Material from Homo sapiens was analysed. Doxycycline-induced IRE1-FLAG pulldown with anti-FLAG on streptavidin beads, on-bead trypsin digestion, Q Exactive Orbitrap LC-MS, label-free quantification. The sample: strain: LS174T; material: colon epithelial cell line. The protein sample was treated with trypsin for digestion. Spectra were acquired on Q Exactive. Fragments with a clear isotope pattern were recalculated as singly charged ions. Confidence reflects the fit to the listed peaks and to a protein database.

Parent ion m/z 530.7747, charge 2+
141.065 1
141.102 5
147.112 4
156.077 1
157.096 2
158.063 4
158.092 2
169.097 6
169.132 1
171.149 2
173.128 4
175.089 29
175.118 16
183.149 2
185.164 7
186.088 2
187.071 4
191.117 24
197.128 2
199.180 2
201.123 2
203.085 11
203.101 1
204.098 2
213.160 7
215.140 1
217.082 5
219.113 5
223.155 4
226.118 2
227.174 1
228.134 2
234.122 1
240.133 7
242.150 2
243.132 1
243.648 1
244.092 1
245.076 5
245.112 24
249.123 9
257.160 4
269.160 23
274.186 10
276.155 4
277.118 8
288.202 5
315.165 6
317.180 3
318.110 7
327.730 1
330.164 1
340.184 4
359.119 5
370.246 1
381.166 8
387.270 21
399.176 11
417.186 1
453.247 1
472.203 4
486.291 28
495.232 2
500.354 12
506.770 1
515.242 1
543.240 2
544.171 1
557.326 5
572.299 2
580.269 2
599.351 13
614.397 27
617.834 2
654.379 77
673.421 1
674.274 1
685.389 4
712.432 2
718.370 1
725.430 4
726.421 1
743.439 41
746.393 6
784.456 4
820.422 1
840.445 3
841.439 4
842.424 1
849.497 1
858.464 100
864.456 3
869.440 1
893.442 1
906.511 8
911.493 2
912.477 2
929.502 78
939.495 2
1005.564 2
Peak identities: {"y1 +R": 175.118, "y2 +V": 274.186, "y3 +I": 387.270, "y4 +I": 500.354, "y5 +N": 614.397, "y6 +E": 743.439, "y7 +D": 858.464, "y8 +A": 929.502, "b2 +MA": 203.085, "b3 +D": 318.110, "b6 +ENI": 674.274, "y1-NH3": 158.092, "y2-NH3": 257.160, "y3-NH3": 370.246, "y6-H2O": 725.430, "y7-NH3": 841.439, "y8-H2O": 911.493, "y8-NH3": 912.477, "b5-NH3": 544.171, "a2": 175.089, "internal IV-CO": 185.164, "internal AD": 187.071, "internal II-CO": 199.180, "internal IV": 213.160, "internal DE-CO": 217.082, "internal II": 227.174, "internal NI": 228.134, "internal EN": 244.092, "internal DE": 245.076, "internal DEN": 359.119, "internal DENI": 472.203}
Proposed peptides:
  MADENIIVR (prob. 99%)
Theoretical neutral mass: 1059.5383 Da
Error: -3.2 ppm
Organism: Homo sapiens
Peptide ends: one end was not made by the enzyme
Stretches of unproven order: none